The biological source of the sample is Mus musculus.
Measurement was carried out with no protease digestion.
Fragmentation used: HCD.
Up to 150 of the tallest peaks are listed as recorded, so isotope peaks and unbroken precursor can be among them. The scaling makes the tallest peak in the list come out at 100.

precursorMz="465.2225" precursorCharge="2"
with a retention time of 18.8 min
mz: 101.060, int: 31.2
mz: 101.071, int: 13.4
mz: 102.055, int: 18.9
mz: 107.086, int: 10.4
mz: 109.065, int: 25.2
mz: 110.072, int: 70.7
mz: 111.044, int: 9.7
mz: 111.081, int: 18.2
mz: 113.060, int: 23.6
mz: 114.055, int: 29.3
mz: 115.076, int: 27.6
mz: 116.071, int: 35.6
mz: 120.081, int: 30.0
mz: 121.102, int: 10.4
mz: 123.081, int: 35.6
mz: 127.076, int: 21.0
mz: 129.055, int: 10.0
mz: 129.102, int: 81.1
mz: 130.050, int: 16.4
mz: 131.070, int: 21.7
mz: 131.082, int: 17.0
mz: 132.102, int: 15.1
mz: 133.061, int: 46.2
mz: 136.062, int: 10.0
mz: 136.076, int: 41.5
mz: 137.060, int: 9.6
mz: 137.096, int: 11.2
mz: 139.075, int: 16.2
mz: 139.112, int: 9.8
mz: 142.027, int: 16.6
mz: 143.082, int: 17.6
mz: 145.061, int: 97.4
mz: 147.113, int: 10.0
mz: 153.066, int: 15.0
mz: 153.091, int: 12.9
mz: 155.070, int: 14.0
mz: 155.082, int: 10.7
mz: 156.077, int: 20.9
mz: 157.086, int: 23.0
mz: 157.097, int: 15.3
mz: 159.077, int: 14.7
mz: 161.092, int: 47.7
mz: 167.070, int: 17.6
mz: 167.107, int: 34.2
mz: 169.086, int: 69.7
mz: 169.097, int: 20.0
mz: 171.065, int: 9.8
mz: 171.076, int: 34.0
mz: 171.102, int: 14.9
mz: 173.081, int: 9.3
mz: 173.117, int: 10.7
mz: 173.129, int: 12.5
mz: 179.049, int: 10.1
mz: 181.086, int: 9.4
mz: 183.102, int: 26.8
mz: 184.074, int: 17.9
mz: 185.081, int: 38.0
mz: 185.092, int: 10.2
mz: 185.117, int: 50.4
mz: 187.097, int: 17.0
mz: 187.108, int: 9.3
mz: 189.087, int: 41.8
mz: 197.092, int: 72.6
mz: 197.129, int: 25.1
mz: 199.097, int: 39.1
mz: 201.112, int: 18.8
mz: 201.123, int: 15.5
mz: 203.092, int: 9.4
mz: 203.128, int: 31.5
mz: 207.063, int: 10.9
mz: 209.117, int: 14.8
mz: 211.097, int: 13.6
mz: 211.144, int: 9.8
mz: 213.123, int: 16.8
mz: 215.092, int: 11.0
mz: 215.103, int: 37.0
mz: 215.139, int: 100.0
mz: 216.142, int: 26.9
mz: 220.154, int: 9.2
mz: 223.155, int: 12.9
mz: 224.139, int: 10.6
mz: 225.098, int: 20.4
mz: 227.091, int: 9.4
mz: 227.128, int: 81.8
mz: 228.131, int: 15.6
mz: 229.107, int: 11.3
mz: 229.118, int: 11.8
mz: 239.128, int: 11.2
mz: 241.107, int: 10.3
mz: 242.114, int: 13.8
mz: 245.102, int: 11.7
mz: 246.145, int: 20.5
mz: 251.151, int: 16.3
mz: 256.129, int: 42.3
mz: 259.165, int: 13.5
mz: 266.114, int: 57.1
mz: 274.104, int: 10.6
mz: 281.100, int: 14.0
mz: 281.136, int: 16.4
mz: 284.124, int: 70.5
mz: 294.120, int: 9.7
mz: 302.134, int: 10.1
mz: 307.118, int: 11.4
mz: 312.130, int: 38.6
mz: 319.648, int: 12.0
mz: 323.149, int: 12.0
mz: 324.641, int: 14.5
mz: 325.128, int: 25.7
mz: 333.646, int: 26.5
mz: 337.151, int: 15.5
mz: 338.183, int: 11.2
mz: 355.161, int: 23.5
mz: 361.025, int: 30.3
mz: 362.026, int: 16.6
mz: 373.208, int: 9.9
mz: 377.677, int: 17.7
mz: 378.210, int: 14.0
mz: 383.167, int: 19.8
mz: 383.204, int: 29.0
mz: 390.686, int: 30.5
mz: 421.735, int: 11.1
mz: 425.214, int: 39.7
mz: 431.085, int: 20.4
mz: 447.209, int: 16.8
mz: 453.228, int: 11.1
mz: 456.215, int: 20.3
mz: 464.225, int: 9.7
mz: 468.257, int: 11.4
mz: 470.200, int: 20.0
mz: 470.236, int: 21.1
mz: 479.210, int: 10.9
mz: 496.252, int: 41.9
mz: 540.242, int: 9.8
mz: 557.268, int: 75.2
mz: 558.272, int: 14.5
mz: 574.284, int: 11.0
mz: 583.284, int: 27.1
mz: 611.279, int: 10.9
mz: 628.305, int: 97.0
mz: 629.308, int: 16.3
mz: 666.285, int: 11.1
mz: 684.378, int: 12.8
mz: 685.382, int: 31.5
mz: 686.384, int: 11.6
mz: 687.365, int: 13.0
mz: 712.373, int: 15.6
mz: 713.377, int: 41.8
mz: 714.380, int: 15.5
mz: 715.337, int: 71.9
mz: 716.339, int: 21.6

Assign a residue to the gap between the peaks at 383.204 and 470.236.
A residue mass of 87.032, that of serine (S), matches the observed gap of 87.032.

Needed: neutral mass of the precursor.
Using (m/z − 1.00728) × 2, the mass is 928.430 Da.

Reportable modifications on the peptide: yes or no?
Reportable modification: yes; acetylation on the N-terminus.

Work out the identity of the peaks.
y1 +N at 133.061, y2 +L at 246.145, y3 +H at 383.204, y4 +S at 470.236, y5 +S at 557.268, y6 +A at 628.305, y7 +S at 715.337, b1 +[+42.0106]-A at 114.055, b2 +T at 215.103, b3 +S at 302.134, y2-NH3 at 229.118, y5-NH3 at 540.242, y6-NH3 at 611.279, b2-H2O at 197.092, b3-H2O at 284.124, b4-H2O at 355.161, b7-H2O at 666.285, b7-H2O²⁺ at 333.646, a2 at 187.108, precursor-H2O²⁺ at 456.215, SSH-H2O internal at 294.120, SSH internal at 312.130, SHL internal at 338.183, ASSH internal at 383.167, SSHL internal at 425.214, immonium H at 110.072, y5 M+1 at 558.272, y6 M+1 at 629.308, y7 M+1 at 716.339

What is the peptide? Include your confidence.
[+42.0106]-ATSASSHLN (99%)

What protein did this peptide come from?
Glutamine synthetase (Glul, P15105), residues 2 to 10.

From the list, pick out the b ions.
b1, b2 and b3.